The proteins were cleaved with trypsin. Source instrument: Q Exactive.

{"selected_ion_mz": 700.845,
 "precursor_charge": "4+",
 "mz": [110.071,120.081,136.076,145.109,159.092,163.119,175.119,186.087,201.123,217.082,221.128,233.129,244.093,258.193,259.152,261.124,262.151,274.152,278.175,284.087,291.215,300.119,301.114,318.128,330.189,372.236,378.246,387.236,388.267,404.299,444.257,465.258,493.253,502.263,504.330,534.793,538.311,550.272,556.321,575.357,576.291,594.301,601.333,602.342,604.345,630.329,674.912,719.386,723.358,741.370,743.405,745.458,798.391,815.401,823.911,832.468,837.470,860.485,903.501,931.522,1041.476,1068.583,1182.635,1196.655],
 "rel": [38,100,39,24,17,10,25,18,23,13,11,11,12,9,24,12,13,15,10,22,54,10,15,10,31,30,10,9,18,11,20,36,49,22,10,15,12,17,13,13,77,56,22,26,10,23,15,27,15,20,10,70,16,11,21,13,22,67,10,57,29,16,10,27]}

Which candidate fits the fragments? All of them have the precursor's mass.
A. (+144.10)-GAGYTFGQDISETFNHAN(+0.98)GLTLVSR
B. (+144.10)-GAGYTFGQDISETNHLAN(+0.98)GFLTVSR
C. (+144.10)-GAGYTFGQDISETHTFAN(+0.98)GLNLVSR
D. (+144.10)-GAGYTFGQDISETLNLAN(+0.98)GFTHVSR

A; (+144.10)-GAGYTFGQDISETFNHAN(+0.98)GLTLVSR.

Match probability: 99%
Fragment annotation: 110.071 -> Imm-H, 120.081 -> Imm-F, 136.076 -> Imm-Y, 145.109 -> tag ion, 175.119 -> y1+, 186.087 -> int(GQ), 201.123 -> int(IS), 217.082 -> int(SE), 244.093 -> int(QD), 262.151 -> y2+, 300.119 -> int(SET-H2O), 301.114 -> int(GQD), 318.128 -> int(SET), 330.189 -> b3+, 465.258 -> a4+, 493.253 -> b4+, 534.793 -> y10++, 575.357 -> y5+, 576.291 -> b5-H2O+, 594.301 -> b5+, 723.358 -> b6-H2O+, 741.370 -> b6+, 745.458 -> y7+, 798.391 -> b7+, 815.401 -> y15-NH3++, 823.911 -> y15++, 860.485 -> y8+, 931.522 -> y9+, 1041.476 -> b9+, 1068.583 -> y10+